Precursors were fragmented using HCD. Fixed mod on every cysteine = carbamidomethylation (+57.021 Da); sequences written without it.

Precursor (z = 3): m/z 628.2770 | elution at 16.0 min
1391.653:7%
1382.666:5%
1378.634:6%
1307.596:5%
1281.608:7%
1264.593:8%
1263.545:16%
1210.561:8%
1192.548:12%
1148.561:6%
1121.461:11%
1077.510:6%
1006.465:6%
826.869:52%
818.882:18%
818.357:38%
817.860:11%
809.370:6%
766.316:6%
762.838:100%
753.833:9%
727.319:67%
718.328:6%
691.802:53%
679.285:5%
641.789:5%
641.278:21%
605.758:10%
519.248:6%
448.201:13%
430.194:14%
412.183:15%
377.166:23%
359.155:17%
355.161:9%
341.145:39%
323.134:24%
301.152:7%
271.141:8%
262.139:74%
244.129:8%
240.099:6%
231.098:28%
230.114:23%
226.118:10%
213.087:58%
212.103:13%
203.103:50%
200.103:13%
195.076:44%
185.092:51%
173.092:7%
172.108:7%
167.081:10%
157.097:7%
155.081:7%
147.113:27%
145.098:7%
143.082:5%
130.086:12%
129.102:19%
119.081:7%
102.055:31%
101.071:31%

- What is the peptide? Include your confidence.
  * [+42.0106]-STQAATASSRNSCAADDK	99%

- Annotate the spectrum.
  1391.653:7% [?]
1382.666:5% [?]
1378.634:6% [?]
1307.596:5% [?]
1281.608:7% [?]
1264.593:8% [?]
1263.545:16% [y12-H2O]
1210.561:8% [?]
1192.548:12% [?]
1148.561:6% [?]
1121.461:11% [?]
1077.510:6% [?]
1006.465:6% [?]
826.869:52% [y16 2+]
818.882:18% [?]
818.357:38% [y16-NH3 2+]
817.860:11% [y16-H2O 2+]
809.370:6% [?]
766.316:6% [?]
762.838:100% [y15 2+]
753.833:9% [b15 2+]
727.319:67% [y14 2+]
718.328:6% [?]
691.802:53% [y13 2+]
679.285:5% [?]
641.789:5% [?]
641.278:21% [y12 2+]
605.758:10% [y11 2+]
519.248:6% [?]
448.201:13% [y4]
430.194:14% [b4]
412.183:15% [b4-H2O]
377.166:23% [y3]
359.155:17% [b3]
355.161:9% [?]
341.145:39% [b3-H2O]
323.134:24% [?]
301.152:7% [int TQA]
271.141:8% [int QAA]
262.139:74% [y2]
244.129:8% [y2-H2O]
240.099:6% [?]
231.098:28% [b2]
230.114:23% [int TQ]
226.118:10% [?]
213.087:58% [b2-H2O]
212.103:13% [int TQ-H2O]
203.103:50% [a2]
200.103:13% [int QA]
195.076:44% [?]
185.092:51% [?]
173.092:7% [int AT]
172.108:7% [int QA-CO]
167.081:10% [?]
157.097:7% [?]
155.081:7% [int AT-H2O]
147.113:27% [y1]
145.098:7% [int AT-CO]
143.082:5% [int AA]
130.086:12% [y1-NH3]
129.102:19% [y1-H2O]
119.081:7% [?]
102.055:31% [a1]
101.071:31% [imm. Q]

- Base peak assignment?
  The peak at m/z 762.838 is assigned to y15 2+, which represents the last 15 residues (AATASSRNSCAADDK), charge 2+.

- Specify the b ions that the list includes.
  b2, b3, b4 and b15.

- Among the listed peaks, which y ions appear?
  y1, y2, y3, y4, y11, y12, y13, y14, y15 and y16.

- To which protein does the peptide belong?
  Glycine amidinotransferase, mitochondrial (GATM, P50440), residues 38 to 55.